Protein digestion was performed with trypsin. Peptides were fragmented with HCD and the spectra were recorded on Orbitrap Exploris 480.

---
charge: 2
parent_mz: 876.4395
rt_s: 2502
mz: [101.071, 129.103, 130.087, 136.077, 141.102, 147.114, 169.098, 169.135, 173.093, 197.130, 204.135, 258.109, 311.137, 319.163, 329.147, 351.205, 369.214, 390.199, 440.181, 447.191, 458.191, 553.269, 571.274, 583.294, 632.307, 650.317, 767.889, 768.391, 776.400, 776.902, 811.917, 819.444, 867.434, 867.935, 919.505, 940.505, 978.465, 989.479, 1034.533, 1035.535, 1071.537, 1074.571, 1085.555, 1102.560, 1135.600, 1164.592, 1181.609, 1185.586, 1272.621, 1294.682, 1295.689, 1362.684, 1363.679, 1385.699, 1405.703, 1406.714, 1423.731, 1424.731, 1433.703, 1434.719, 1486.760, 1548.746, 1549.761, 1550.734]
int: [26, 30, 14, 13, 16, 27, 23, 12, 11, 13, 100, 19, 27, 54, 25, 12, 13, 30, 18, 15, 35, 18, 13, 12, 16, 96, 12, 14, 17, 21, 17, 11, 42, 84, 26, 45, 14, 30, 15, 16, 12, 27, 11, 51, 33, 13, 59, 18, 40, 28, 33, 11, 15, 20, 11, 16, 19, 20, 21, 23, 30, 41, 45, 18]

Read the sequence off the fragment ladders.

Converting the precursor at m/z 876.4395 (2+) to neutral mass gives 1750.864 Da.

The y ions, taken from the C-terminus, build up from water plus a proton (19.018):
y1 147.114: +128.096 = K
y2 204.135: +57.021 = G
y3 319.163: +115.028 = D
y4 390.199: +71.036 = A
y5 553.269: +163.070 = Y
y6 650.317: +97.048 = P
y8 919.505: +269.188 = maybe L/I + R; order not shown
y9 1034.533: +115.028 = D
y10 1181.609: +147.076 = F
y11 1294.682: +113.073 = L/I
y12 1423.731: +129.049 = E
Step from the final y ion to the whole peptide (MH+): 328.14 = a stretch that the mass alone does not identify

b ladder, starting at 1.007 for a proton, read from the N-terminus:
b 329.147: +328.140 = a stretch that the mass alone does not identify
b 458.191: +129.044 = E
b 571.274: +113.083 = L/I
b 989.479: +418.205 = a stretch that the mass alone does not identify
b 1102.560: +113.081 = L/I
b 1362.684: +260.124 = maybe L/I + M(+15.99), or P + Y; order not shown
b 1433.703: +71.019 = A
b 1548.746: +115.043 = D
Beyond the last b ion, up to the whole peptide (MH+, less water): 185.12 = maybe G + K; order not shown

The complement of y 919.505 lies 156.11 from b 989.479: R

Combined: <gap 328.140>ELFDRLPYADGK. These steps give only the mass of each gap. L is written for L/I.

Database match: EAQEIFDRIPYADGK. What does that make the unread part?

The gap of 328.140 is EAQ, calculated 328.138.
Total: 1750.853 Da calculated, 1750.864 Da from the precursor.

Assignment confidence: 99%
Fragment ions:
mz,ion
147.114,y1
204.135,y2
319.163,y3
390.199,y4
553.269,y5
650.317,y6
919.505,y8
1034.533,y9
1181.609,y10
1294.682,y11
1423.731,y12
776.400,y13(2+)
811.917,y14(2+)
329.147,b3
458.191,b4
571.274,b5
989.479,b8
1102.560,b9
1362.684,b11
1433.703,b12
1548.746,b13
129.103,y1-18
130.087,y1-17
632.307,y6-18
1405.703,y12-18
1406.714,y12-17
767.889,y13-17(2+)
311.137,b3-18
440.181,b4-18
173.093,a2
1074.571,a9
867.434,precursor-18(2+)
867.935,precursor-17(2+)
258.109,internal QE
447.191,internal PYAD
101.071,imm. Q
136.077,imm. Y
768.391,y13-17(2+) 13C
776.902,y13(2+) 13C
1035.535,y9 13C
1295.689,y11 13C
1363.679,b11 13C
1424.731,y12 13C
1434.719,b12 13C
1549.761,b13 13C